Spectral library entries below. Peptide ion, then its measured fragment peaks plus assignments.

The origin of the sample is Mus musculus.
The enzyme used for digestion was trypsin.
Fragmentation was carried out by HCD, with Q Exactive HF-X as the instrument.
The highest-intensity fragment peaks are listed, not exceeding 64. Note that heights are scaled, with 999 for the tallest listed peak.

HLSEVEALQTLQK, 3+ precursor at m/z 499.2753
[110.072 254](H immonium) [120.081 334]
[129.102 420](y1-H2O) [130.087 147](y1-NH3)
[136.076 602] [143.118 200]
[147.113 327](y1) [157.134 546]
[171.113 129] [175.119 155]
[183.149 835] [185.129 647]
[211.144 279] [217.123 153]
[242.135 134] [247.646 158]
[251.151 178](b2) [260.197 113]
[302.657 151] [319.111 140]
[319.673 217] [320.167 122]
[328.677 116] [343.212 104]
[361.692 138] [367.177 389]
[375.691 419] [399.210 122]
[424.186 129] [426.232 145]
[441.209 177] [449.724 216]
[462.732 663] [467.224 201](b4)
[481.702 119] [489.302 120](y4)
[489.717 104] [490.208 478]
[490.715 259] [511.258 168]
[513.736 110] [528.288 269]
[537.268 107] [566.292 172](b5)
[599.361 146] [600.351 242]
[601.306 231] [617.361 121](y5)
[639.318 129] [656.345 514]
[685.424 999] [695.333 198](b6)
[713.437 151] [727.422 213]
[730.449 138](y6) [748.375 264]
[755.419 156] [766.374 190](b7)
[796.460 192] [801.474 112](y7)
[814.467 322] [863.398 267]
[885.506 293] [1026.464 505]
Estimated probability: 95%